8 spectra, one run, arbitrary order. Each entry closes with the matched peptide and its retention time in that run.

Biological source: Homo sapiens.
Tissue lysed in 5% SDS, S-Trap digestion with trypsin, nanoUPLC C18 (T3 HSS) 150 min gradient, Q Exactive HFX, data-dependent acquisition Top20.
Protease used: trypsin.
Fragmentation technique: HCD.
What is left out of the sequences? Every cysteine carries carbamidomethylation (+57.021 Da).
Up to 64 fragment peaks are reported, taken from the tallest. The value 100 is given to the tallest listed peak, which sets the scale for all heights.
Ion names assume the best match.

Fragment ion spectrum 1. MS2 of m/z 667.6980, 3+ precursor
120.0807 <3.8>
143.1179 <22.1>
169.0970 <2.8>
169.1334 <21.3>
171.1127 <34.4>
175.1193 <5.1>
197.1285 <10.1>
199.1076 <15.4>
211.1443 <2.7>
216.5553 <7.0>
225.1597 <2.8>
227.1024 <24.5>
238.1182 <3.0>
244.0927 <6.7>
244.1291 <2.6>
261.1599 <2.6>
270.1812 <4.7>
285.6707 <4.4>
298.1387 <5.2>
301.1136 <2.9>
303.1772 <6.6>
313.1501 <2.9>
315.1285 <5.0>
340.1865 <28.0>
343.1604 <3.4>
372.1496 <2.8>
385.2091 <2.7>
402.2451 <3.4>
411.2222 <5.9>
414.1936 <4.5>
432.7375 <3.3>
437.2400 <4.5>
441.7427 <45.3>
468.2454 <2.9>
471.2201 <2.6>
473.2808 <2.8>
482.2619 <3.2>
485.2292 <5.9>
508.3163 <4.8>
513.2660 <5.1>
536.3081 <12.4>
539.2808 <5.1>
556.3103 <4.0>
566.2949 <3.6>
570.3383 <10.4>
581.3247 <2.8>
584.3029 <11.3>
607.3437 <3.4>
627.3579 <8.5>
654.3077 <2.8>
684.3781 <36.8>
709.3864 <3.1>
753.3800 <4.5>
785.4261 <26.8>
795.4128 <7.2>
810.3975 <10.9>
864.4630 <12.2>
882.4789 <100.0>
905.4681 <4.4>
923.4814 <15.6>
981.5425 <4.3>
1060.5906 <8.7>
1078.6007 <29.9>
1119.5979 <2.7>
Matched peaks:
a2	143.1179
internal-AP	169.0970
internal-PV-CO	169.1334
b2	171.1127
y1	175.1193
internal-PV	197.1285
internal-PT	199.1076
internal-LP	211.1443
internal-PE	227.1024
internal-N(deam)GA	244.0927
b3	270.1812
y6++	285.6707
internal-APE	298.1387
y3	303.1772
internal-PTGG	313.1501
internal-N(deam)GAA	315.1285
internal-PEL	340.1865
internal-VN(deam)GA	343.1604
b4	385.2091
y4	402.2451
internal-APEL	411.2222
y10-H2O++	432.7375
internal-PELP	437.2400
y10++	441.7427
y5	473.2808
b6	513.2660
internal-PELPV	536.3081
a7	556.3103
b7-H2O	566.2949
y6	570.3383
b7	584.3029
y7	627.3579
y8	684.3781
y15++	709.3864
y9	785.4261
b9	810.3975
y10-H2O	864.4630
y10	882.4789
b10-H2O	905.4681
b10	923.4814
y11	981.5425
y12-H2O	1060.5906
y12	1078.6007
b12	1119.5979
Peptide call: GIVN(deam)GAAPELPVPTGGPAVGAR
Confidence in the match: 98%
RT (min): 133.7

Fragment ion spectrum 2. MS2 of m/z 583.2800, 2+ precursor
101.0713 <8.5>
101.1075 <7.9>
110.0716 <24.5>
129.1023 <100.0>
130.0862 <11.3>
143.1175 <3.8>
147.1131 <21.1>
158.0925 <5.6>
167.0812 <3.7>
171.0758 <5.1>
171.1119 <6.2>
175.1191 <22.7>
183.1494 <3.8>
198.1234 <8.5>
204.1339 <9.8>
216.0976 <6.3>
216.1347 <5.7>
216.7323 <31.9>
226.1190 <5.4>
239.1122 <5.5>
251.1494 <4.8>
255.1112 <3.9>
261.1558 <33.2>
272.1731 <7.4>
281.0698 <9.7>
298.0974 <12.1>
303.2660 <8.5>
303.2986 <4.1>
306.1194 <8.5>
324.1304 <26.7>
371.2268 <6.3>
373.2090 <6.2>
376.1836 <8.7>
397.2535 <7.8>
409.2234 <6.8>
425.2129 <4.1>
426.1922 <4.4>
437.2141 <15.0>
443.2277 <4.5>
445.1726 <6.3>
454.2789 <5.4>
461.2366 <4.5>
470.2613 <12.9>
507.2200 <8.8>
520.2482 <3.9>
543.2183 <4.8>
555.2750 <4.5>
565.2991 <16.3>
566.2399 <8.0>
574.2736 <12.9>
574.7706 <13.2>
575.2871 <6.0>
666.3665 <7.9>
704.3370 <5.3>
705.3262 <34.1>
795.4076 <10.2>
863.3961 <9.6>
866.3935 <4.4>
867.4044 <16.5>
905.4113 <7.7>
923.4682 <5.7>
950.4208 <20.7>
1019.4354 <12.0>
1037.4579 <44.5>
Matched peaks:
a1	101.1075
y1-H2O	129.1023
y1-NH3	130.0862
y1	147.1131
b2-H2O	198.1234
y2	204.1339
b2	216.1347
y3	261.1558
y4	376.1836
b5-H2O	443.2277
internal-PTMN(deam)	445.1726
b5	461.2366
y5	507.2200
p-H2O++	574.2736
p-NH3++	574.7706
y7	705.3262
y9	863.3961
b9	905.4113
y10	950.4208
b11	1019.4354
y11	1037.4579
Peptide call: KSSGTPTMN(deam)GGK
Confidence in the match: 99%
RT (min): 17.0

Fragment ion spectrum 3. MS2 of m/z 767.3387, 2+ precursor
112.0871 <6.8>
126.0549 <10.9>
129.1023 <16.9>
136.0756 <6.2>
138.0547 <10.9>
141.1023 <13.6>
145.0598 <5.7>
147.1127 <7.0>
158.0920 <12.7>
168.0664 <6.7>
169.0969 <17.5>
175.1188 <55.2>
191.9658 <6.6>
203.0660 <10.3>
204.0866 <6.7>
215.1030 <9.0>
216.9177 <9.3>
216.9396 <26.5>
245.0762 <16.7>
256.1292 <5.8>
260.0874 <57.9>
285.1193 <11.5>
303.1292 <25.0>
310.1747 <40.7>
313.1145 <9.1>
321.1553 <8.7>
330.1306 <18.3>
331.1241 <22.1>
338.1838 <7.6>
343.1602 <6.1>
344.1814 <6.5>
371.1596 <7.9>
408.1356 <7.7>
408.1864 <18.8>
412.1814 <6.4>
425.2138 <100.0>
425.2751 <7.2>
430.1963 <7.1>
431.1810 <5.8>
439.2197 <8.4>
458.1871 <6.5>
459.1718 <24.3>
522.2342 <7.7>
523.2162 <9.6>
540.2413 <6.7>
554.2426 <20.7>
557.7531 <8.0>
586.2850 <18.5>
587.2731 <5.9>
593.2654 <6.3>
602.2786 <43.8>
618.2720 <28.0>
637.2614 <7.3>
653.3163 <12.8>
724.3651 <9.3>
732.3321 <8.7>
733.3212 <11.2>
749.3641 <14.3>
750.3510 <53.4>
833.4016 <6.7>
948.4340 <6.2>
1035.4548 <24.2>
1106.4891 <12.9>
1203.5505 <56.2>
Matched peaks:
b2	203.0660
internal-PAS	256.1292
b3	260.0874
a4	303.1292
b4-H2O	313.1145
b4	331.1241
internal-PASDS	458.1871
internal-PASDSK	586.2850
y13-H2O++	593.2654
y13++	602.2786
y7	618.2720
y9	833.4016
y10	948.4340
y11	1035.4548
y12	1106.4891
y13	1203.5505
Peptide call: SDGAPASDSKPGSSEAA
Confidence in the match: 99%
RT (min): 23.0

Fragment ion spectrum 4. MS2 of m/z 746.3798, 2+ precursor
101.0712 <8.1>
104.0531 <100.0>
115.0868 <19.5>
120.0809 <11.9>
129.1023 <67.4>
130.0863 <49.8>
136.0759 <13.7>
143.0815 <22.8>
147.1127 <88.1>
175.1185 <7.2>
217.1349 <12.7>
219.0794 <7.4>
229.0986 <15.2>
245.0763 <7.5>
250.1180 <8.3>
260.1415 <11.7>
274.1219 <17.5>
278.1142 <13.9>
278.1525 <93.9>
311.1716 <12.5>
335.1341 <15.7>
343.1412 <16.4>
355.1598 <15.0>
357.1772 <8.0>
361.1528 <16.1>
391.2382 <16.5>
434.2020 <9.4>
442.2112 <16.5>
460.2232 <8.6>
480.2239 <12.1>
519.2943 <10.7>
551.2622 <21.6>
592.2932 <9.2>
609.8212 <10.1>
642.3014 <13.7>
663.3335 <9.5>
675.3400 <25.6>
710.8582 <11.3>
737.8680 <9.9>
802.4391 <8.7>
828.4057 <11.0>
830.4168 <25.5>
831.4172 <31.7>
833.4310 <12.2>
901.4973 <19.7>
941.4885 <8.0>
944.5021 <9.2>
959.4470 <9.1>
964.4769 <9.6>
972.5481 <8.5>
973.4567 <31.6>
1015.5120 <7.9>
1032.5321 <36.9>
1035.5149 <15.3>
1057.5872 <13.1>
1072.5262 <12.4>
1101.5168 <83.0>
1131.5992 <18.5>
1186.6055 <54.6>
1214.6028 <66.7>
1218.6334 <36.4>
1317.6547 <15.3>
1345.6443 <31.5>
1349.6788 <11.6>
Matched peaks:
immonium Q	101.0712
immonium M	104.0531
a2	115.0868
y1-H2O	129.1023
y1-NH3	130.0863
b2	143.0815
y1	147.1127
internal-MS	219.0794
y2-H2O	260.1415
b3	274.1219
y2	278.1525
b4-H2O	343.1412
internal-PEQ	355.1598
b4	361.1528
y3	391.2382
b5-H2O	442.2112
b5	460.2232
y4	519.2943
b10++	551.2622
y10++	609.8212
y11++	675.3400
y12++	710.8582
p-NH3++	737.8680
y7	901.4973
b9	973.4567
y8-NH3	1015.5120
y8	1032.5321
b10	1101.5168
y9	1131.5992
a11	1186.6055
b11	1214.6028
y10	1218.6334
a12	1317.6547
b12	1345.6443
y11	1349.6788
Peptide call: AAMSVMRPEQIMK
Confidence in the match: 99%
RT (min): 123.7

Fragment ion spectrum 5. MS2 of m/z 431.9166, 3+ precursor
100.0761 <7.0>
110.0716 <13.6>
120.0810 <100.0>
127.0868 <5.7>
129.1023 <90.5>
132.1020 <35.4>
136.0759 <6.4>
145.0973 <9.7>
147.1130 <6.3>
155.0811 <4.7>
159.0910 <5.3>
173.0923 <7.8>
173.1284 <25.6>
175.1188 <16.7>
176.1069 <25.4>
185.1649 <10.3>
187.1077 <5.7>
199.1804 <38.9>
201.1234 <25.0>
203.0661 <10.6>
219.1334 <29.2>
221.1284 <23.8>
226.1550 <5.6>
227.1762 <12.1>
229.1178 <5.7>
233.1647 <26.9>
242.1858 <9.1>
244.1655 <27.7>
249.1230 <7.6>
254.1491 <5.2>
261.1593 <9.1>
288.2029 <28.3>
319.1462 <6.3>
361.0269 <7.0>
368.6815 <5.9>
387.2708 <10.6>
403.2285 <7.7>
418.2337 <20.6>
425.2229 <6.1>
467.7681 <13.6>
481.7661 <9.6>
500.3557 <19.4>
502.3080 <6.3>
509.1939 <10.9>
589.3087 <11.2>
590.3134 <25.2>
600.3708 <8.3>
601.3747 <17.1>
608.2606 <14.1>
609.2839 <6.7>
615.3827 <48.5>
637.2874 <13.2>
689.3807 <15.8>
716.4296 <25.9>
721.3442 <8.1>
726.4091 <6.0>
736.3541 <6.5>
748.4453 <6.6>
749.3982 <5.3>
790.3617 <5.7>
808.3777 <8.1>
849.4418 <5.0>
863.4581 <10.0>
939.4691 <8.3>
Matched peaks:
immonium H	110.0716
y1	132.1020
a2	199.1804
y2-H2O	201.1234
y2	219.1334
b2	227.1762
b8++	481.7661
b6	726.4091
b7	863.4581
y8	939.4691
Peptide call: IIKPCNHVLSL
Confidence in the match: 99%
RT (min): 95.3

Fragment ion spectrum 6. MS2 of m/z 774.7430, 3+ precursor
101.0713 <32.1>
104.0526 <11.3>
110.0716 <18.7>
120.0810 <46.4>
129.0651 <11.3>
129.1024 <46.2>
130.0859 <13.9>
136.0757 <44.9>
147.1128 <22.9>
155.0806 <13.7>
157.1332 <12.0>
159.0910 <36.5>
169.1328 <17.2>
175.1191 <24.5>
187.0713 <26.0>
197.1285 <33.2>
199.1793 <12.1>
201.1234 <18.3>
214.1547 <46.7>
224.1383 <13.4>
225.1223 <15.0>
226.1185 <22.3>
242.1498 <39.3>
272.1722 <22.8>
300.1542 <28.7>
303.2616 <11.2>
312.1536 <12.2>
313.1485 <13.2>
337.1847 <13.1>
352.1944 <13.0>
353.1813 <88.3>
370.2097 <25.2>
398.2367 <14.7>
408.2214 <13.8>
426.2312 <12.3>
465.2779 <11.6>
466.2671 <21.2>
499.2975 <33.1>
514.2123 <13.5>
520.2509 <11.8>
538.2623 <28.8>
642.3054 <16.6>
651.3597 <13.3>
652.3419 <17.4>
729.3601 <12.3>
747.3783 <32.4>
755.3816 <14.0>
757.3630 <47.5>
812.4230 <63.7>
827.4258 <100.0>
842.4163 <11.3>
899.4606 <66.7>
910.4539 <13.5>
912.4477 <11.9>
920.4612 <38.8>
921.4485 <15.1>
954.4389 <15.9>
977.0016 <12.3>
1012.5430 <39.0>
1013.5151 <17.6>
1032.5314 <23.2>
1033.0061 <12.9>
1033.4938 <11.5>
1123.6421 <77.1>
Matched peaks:
a1	101.0713
immonium W	159.0910
y1	175.1191
internal-LS	201.1234
a2	214.1547
b2-H2O	224.1383
b2-NH3	225.1223
b2	242.1498
y2	272.1722
b3-H2O	352.1944
b3-NH3	353.1813
b3	370.2097
b4-H2O	465.2779
b4-NH3	466.2671
y4	499.2975
internal-PSDVD	514.2123
internal-PSDVDK	642.3054
b5-H2O	651.3597
b5-NH3	652.3419
b13-NH3++	747.3783
y7	812.4230
y15++	827.4258
y8	899.4606
b16++	912.4477
y16++	920.4612
y17++	977.0016
y9	1012.5430
y18-NH3++	1032.5314
Peptide call: QLQLWPSDVDKLSPTDNLPR
Confidence in the match: 99%
RT (min): 152.7

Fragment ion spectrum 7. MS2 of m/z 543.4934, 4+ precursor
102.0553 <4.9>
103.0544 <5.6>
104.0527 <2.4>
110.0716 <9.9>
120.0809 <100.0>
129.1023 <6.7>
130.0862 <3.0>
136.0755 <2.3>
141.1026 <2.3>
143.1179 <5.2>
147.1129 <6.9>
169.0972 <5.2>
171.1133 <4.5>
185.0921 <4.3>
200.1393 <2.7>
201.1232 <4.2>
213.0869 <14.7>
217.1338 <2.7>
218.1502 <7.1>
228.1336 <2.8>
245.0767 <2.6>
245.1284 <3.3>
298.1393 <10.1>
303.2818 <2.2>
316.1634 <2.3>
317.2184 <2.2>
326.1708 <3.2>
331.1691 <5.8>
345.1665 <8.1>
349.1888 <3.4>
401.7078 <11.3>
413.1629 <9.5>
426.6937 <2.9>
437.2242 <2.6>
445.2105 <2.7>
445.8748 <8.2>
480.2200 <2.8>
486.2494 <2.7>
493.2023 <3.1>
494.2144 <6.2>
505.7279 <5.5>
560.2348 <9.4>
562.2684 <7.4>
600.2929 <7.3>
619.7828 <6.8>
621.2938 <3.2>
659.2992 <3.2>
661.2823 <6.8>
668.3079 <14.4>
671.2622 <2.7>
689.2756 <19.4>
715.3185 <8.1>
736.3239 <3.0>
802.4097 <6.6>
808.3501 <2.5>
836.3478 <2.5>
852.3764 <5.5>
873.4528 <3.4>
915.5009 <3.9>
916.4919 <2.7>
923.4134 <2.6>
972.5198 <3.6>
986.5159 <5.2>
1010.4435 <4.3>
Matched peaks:
immonium E	102.0553
immonium M	104.0527
immonium H	110.0716
immonium F	120.0809
y1-H2O	129.1023
y1-NH3	130.0862
internal-PA-CO	141.1026
y1	147.1129
internal-PA	169.0972
internal-PD-CO	185.0921
y2-H2O	200.1393
y2-NH3	201.1232
internal-PD	213.0869
a2	217.1338
y2	218.1502
internal-ED	245.0767
b2	245.1284
internal-PAE	298.1393
b3	316.1634
internal-PDL	326.1708
y3	349.1888
y7++	426.6937
b4	445.2105
y12+++	445.8748
y4	486.2494
y9++	505.7279
b5	560.2348
y10++	562.2684
y5	600.2929
y11++	619.7828
y12-H2O++	659.2992
a6	661.2823
y12++	668.3079
b6-H2O	671.2622
b6	689.2756
y6	715.3185
a7	808.3501
b7	836.3478
y7	852.3764
y8	923.4134
y9	1010.4435
Peptide call: FPAEDEFPDLSAHN(deam)NHMAK
Confidence in the match: 90%
Close rivals: FPAEDEFPDLSAHNN(deam)HMAK 5%
The site of the modification is ambiguous.
RT (min): 109.9

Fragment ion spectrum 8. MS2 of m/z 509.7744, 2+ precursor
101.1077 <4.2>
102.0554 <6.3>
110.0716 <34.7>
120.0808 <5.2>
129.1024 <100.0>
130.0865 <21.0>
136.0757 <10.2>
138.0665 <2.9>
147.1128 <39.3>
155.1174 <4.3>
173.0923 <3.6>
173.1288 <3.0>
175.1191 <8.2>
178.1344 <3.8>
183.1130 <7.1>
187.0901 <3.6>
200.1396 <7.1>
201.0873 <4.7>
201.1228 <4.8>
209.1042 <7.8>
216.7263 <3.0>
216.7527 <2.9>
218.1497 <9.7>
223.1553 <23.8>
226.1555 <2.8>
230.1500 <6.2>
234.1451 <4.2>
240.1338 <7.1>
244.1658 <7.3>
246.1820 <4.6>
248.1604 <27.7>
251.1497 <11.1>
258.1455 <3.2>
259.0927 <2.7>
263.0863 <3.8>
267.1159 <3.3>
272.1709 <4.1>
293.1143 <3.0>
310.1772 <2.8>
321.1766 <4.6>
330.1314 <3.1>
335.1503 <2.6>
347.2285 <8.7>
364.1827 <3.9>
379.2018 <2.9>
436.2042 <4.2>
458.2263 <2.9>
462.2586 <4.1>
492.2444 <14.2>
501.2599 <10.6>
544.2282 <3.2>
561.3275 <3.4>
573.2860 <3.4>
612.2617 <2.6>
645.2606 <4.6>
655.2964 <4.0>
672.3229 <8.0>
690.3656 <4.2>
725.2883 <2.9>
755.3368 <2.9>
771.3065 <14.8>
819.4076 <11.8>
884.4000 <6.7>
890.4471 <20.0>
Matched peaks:
a1	101.1077
immonium E	102.0554
y1-H2O	129.1024
y1-NH3	130.0865
y1	147.1128
b2-NH3	183.1130
b2	200.1396
y2-H2O	230.1500
y2	248.1604
internal-AEE	330.1314
y3	347.2285
b4	458.2263
y4	462.2586
p-NH3++	501.2599
y5	561.3275
b6-NH3	655.2964
b6	672.3229
y6	690.3656
y7	819.4076
y8	890.4471
Peptide call: KAEEVDVTK
Confidence in the match: 99%
RT (min): 20.3